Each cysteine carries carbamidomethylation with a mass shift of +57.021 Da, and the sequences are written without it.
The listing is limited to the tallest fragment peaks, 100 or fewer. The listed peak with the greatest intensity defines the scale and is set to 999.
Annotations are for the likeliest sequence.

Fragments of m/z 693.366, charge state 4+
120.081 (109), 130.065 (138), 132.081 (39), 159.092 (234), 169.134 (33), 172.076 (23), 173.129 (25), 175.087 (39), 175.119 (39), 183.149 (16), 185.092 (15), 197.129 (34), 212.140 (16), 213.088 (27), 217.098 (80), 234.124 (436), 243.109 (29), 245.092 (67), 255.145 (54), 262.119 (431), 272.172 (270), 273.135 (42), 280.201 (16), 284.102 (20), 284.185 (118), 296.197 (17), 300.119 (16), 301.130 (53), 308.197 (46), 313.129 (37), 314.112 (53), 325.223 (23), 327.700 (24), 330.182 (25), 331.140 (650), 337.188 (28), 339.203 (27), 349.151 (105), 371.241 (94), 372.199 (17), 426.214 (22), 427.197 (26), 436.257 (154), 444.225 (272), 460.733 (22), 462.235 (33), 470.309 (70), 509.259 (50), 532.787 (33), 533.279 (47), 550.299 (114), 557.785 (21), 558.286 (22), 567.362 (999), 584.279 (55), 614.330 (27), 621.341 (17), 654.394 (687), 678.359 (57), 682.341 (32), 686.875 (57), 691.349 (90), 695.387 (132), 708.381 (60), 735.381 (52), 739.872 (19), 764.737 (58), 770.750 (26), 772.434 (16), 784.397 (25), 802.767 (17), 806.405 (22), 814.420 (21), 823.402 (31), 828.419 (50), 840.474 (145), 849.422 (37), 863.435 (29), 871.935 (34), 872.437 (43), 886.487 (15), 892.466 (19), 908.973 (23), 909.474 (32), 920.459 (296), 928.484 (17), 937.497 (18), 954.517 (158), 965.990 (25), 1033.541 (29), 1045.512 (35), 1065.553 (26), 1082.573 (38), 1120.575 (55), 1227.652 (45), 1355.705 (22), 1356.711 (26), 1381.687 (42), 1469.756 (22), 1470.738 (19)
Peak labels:
175.12  y1
272.17  y2
371.24  y3
470.31  y4
567.36  y5
284.19  y5++
654.39  y6
327.70  y6++
840.47  y7
954.52  y8
1082.57  y9
695.39  y12++
262.12  b2
349.15  b3
462.24  b4
1045.51  b10
1381.69  b14
691.35  b14++
739.87  b15++
908.97  b18++
965.99  b19++
255.15  y2-NH3
937.50  y8-NH3
1065.55  y9-NH3
532.79  y9-H2O++
533.28  y9-NH3++
686.88  y12-NH3++
245.09  b2-NH3
331.14  b3-H2O
444.23  b4-H2O
682.34  b14-H2O++
234.12  a2
169.13  int PV-CO
185.09  int SP
197.13  int PV
213.09  int PD
243.11  int QN
273.14  int NW-CO
296.20  int PVV
300.12  int PDS
301.13  int NW
308.20  int PPL
337.19  int PPAA
339.20  int PLQ
372.20  int SGAR
436.26  int PPLQ
550.30  int PPLQN
584.28  int PDSGAR
120.08  F immonium
159.09  W immonium
909.47  b18++ 13C
Best match: NFSLPDSGARPPAAPPLQNWSPVVPR, 99%
Mods: none
Intensity explained: 77%
Protein: KN motif and ankyrin repeat domain-containing protein 4 (KANK4, Q5T7N3)
Location: 72-97
Species: Homo sapiens
Neutral mass: 2769.435 Da
Residues the ladder does not order: N1-F2, P5-R10, P11-A14, P16-L17

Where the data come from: The material is from Homo sapiens. Digest: trypsin. Spectra were acquired by HCD fragmentation.